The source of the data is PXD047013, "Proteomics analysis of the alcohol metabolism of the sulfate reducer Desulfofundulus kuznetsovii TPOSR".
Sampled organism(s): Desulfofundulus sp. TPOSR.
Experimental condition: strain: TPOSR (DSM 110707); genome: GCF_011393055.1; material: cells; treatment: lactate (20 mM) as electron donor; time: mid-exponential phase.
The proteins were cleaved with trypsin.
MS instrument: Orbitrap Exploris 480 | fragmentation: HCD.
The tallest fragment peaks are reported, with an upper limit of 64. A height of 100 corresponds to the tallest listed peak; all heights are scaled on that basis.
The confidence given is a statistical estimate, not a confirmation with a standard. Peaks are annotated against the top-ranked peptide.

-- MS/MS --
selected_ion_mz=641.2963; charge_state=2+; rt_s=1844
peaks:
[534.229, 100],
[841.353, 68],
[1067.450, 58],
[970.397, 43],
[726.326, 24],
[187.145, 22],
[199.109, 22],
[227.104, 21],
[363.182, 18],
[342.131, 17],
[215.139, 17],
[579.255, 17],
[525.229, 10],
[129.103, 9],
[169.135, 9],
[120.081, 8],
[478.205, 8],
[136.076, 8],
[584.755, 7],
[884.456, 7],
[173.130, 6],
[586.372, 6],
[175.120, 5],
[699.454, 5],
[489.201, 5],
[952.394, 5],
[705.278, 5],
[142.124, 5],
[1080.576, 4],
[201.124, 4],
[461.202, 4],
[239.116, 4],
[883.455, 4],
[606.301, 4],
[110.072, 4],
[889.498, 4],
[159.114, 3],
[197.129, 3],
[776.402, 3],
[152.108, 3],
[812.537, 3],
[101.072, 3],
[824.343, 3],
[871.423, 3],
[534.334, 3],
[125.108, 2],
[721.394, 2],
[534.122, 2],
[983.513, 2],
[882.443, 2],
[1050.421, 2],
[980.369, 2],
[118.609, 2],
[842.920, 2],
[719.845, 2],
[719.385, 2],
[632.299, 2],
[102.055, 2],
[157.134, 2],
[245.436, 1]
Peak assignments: y1 at 175.120, y3 at 363.182, y4 at 478.205, y5 at 579.255, y6 at 726.326, y7 at 841.353, y8 at 970.397, y9 at 1067.450, y9(2+) at 534.229, y10(2+) at 584.755, b2 at 215.139, y8-H2O at 952.394, y9-NH3 at 1050.421, b2-H2O at 197.129, a2 at 187.145, internal TP at 199.109, internal PE at 227.104, internal PED at 342.131, internal PEDF at 489.201, internal PEDFTD at 705.278, immonium E at 102.055, immonium F at 120.081
Best match: LTPEDFTDMGR, 99%
PTMs: none
Elemental formula: C54H84N14O20S
Calculated monoisotopic mass: 1280.5707 Da
Mass error: +5.7 ppm
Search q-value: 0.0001
Source protein: Protein translocase subunit SecA (secA, A0A1M6BYY3)
Order taken from the database: M9-G10